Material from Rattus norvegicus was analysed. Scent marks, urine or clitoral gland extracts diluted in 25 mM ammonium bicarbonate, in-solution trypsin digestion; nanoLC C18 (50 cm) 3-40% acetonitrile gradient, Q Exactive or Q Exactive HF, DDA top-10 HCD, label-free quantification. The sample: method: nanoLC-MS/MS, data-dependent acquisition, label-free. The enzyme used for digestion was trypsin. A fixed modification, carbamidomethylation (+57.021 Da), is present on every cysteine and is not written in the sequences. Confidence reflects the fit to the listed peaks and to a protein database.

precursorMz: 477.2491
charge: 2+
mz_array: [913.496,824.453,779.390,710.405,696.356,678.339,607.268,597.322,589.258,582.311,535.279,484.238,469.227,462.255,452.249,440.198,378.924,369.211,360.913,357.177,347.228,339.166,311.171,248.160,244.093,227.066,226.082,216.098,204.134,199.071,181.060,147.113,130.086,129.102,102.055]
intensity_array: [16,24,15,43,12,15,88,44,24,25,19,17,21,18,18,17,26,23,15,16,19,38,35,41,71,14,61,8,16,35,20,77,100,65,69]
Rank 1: ENIIDVTK plus a sodium ion in place of a proton (+21.982 Da), site not determined (confidence 90%)
Peak assignments: 130.09: y1-NH3 | 607.27: b5 | 147.11: y1 | 244.09: b2 | 102.06: a1 | 129.10: y1-H2O | 226.08: b2-H2O | 597.32: y5 | 710.41: y6 | 248.16: y2 | 339.17: b3-H2O | 824.45: y7 | 589.26: b5-H2O | 347.23: y3 | 452.25: b4-H2O | 484.24: y4 | 357.18: b3 | 227.07: b2-NH3 | 216.10: a2